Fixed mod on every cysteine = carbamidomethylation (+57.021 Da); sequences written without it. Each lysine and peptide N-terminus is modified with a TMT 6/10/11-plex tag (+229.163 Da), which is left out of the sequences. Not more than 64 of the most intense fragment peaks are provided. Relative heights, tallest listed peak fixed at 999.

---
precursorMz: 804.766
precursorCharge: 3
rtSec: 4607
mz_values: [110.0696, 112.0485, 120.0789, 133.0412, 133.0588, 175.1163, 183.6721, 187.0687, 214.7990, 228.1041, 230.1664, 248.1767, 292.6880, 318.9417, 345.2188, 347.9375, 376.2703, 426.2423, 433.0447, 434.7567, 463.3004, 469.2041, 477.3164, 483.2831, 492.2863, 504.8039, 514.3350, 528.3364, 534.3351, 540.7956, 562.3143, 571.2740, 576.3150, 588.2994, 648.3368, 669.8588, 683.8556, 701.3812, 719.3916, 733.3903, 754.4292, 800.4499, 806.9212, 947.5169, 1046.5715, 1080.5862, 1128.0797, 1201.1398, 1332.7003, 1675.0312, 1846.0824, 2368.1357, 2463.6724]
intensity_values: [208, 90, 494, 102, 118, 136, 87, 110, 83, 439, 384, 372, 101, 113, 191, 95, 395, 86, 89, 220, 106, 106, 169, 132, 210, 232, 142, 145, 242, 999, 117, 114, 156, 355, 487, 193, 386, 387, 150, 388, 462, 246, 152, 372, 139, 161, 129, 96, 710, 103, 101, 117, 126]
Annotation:
- 175.1163: y1
- 345.2188: y3
- 588.2994: y6
- 701.3812: y7
- 800.4499: y8
- 947.5169: y9
- 1332.7003: y14
- 434.7567: b6²⁺
- 483.2831: b7²⁺
- 1080.5862: b8
- 540.7956: b8²⁺
- 576.3150: b9²⁺
- 648.3368: b11²⁺
- 683.8556: b12²⁺
- 733.3903: b13²⁺
- 806.9212: b14²⁺
- 571.2740: y6-NH3
- 754.4292: b5-NH3
- 426.2423: b6-NH3²⁺
- 187.0687: internal DA
- 120.0789: F immonium
- 230.1664: intact tag
Assignment: QRLSGPPDASGAVFVLGGEGLR (confidence 0.99)
Elemental formula: C103[13C]4H175N30[15N]O32
Calculated mass: 2411.3124 Da
Backbone bonds with an ion: 12 of 21
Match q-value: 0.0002
Source protein: Chronophin (Pdxp, P60487)
Location: 98-119
Taxon: Mus musculus
Observed mass: 2411.276 Da
Order not shown by the fragments: Q1-P6, S10-G11, G17-E19, G20-L21

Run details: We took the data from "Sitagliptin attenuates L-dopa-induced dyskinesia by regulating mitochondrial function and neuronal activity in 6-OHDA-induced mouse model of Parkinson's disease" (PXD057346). Source organism: Mus musculus. Sample details: run type: fraction series; material: striatum; mixed conditions: vehicle + L-dopa and sitagliptin + L-dopa; fraction: fraction 05. The protein sample was treated with trypsin for digestion. Spectra were acquired by HCD fragmentation; the instrument was Orbitrap Exploris 240.